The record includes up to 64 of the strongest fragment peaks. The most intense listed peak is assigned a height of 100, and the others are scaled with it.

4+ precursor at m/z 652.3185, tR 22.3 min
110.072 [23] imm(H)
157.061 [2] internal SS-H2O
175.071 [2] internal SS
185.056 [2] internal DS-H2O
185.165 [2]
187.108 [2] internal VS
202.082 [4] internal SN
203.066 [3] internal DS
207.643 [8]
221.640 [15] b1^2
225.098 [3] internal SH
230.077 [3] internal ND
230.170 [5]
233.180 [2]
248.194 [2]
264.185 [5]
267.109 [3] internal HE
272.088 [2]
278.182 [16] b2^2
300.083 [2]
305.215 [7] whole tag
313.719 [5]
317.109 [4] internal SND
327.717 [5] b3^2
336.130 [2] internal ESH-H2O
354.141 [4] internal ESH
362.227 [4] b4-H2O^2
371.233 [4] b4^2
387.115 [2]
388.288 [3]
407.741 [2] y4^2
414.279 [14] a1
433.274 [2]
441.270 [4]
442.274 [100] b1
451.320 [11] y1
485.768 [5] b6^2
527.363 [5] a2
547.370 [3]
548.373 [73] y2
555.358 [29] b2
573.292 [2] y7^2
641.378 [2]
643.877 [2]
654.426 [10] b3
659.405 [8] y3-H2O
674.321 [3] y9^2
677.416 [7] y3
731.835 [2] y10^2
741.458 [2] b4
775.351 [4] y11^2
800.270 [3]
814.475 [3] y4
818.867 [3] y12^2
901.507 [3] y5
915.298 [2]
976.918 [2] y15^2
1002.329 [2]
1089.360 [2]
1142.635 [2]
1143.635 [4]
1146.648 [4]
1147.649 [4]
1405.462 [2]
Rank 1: (+304.21)-HIVSNDSSDSDDESHEPK(+304.21)
Posterior probability: 99%
Modifications: a TMTpro tag on the N-terminus and a TMTpro tag on K18
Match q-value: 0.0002
Species: Homo sapiens
Observed mass: 2605.245 Da
Order taken from the database: N5-D6, S10-D11, D12-E13

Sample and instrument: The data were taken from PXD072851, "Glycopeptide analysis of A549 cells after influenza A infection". Conditions of this sample: organism: Homo sapiens; influenza A virus; strain: A549; material: cells; fraction: F14. Proteins were digested with trypsin. Method used for fragmentation: HCD.